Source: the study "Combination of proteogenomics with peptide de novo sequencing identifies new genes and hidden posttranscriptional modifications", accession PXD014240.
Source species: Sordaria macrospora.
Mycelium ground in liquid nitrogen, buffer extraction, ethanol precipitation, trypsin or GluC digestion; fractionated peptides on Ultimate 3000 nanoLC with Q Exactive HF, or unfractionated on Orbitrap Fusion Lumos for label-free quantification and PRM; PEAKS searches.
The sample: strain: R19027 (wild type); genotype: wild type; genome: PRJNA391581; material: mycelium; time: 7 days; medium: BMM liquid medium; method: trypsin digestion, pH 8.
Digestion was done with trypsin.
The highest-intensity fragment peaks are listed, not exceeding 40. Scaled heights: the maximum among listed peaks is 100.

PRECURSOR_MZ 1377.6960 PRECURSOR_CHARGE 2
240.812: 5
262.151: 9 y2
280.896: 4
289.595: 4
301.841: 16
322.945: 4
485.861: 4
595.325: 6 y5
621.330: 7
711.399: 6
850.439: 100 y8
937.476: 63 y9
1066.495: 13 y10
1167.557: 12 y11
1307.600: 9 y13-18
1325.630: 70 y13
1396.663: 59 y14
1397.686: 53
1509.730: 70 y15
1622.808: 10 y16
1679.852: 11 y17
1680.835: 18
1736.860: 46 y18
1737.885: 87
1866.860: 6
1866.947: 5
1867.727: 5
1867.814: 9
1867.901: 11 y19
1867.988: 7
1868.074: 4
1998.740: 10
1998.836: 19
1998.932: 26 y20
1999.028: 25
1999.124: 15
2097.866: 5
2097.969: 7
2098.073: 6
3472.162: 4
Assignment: GLGLGASTVMMGGLLAGTTESPGTSFVSR
Estimated confidence: 0.90
Formula: C117H196N32O40S2 | Precursor error: +1.7 ppm | Intensity explained: 61% | Bonds covered: 14 of 28 | Species: Sordaria macrospora | Observed mass: 2753.377 Da | Order not shown by the fragments: G1-V9, G17-T18, P22-T24, S25-V27, S28-R29